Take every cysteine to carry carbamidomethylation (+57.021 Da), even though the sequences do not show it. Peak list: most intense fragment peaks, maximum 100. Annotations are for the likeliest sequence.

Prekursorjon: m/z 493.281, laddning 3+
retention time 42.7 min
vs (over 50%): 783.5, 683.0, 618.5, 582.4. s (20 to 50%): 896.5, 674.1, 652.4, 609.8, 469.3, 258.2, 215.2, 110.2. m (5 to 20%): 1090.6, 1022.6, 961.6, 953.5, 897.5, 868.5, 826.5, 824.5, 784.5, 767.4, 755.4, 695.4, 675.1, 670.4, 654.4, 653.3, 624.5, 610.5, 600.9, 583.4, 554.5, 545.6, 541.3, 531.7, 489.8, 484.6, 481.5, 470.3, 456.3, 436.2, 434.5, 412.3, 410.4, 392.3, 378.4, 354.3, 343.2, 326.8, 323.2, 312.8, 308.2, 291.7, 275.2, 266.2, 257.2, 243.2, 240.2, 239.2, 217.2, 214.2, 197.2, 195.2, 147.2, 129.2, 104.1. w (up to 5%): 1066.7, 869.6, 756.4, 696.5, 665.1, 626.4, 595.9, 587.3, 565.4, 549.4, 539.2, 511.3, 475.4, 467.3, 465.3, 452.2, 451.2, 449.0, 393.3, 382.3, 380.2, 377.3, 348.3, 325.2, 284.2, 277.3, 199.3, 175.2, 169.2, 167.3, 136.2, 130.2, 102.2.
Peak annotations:
- y1 +K, 147.2
- y2 +Q, 275.2
- y3 +H, 412.3
- y4 +G, 469.3
- y5 +I, 582.4
- y5++, 291.7
- y6 +I, 695.4
- y6++, 348.3
- y7 +M, 826.5
- y9 +PV, 1022.6
- y11++ +GR, 618.5
- y12++ +E, 683.0
- b2 +LE, 243.2
- b4 +GR, 456.3
- b6 +PV, 652.4
- b6++, 326.8
- b7 +M, 783.5
- b7++, 392.3
- b8 +I, 896.5
- b10 +IG, 1066.7
- y2-H2O, 257.2
- y2-NH3, 258.2
- y4-NH3, 452.2
- y12-H2O++, 674.1
- a2, 215.2
- imm(M), 104.1
- imm(H), 110.2
- y4 iso1, 470.3
- y5 iso1, 583.4
- b6 iso1, 653.3
- y6 iso1, 696.5
- b7 iso1, 784.5
- b8 iso1, 897.5
Best candidate: LEGRPVMIIGHQK [0.99]
Molecular formula: C65H112N20O17S; Calculated mass: 1476.8235 Da; Matched intensity: 60%; Bond coverage: 10 of 12; Neutral mass: 1476.821 Da; Order not fixed by the main ion series: G3-R4, P5-V6

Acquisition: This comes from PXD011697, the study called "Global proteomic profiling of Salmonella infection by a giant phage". The sample is from Salmonella phage SPN3US. The sample: material: cells; medium: M9CA medium with glucose. The protease here was trypsin. The spectra were recorded on Orbitrap Fusion Lumos. Low-resolution MS/MS; allow 0.5 m/z on fragment masses.